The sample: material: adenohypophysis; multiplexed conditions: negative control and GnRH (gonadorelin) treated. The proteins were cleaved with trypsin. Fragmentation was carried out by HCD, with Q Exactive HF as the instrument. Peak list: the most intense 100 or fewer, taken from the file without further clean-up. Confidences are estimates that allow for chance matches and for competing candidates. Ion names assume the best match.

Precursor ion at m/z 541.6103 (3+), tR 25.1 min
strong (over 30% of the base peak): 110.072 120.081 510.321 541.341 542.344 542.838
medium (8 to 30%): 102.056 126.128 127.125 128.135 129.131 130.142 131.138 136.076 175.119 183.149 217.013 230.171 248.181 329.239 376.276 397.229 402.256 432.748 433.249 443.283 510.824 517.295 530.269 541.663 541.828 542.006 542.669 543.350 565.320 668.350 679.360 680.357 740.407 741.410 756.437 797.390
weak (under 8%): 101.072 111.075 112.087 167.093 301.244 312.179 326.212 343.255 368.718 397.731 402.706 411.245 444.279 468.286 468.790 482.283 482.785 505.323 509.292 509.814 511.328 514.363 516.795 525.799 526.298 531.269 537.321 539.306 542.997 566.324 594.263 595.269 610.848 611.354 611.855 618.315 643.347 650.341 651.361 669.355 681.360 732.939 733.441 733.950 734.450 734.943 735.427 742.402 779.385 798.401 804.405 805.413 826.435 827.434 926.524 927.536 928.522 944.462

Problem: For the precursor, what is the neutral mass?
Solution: 1621.809 Da, obtained as 3 × (m/z − 1.00728).

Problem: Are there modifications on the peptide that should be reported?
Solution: Yes, as follows: a TMT 6/10/11-plex tag on the N-terminus.

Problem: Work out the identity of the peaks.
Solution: immonium Q (101.072), immonium E (102.056), immonium H (110.072), immonium H isotope (111.075), immonium R-NH3 (112.087), immonium F (120.081), reporter (126.128), reporter (127.125), reporter (128.135), reporter (129.131), reporter (130.142), reporter (131.138), immonium Y (136.076), y(1) (175.119), intact tag (230.171), y(2) (312.179), b(2) (402.256), y(3) (411.245), a(3) (537.321), y(4) (539.306), b(3) (565.320), b(3) isotope (566.324), y(5)-H2O (650.341), y(5) (668.350), y(5) isotope (669.355), b(4) (679.360), y(6)-H2O (779.385), y(6) (797.390), b(5) (826.435), b(5) isotope (827.434), y(7) (944.462)

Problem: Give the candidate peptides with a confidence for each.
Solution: (tmt)-TAYNFEEQVHR
Match confidence: 99%
Alternatives: none close

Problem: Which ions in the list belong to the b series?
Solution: b2, b3, b4 and b5.

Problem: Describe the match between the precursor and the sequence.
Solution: The error is +2.4 ppm, given a calculated m/z of 541.6090.

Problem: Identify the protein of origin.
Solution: Multiple inositol polyphosphate phosphatase 1 (Minpp1, O35217), residues 385 to 395; it is shared, with other genes numbering 1.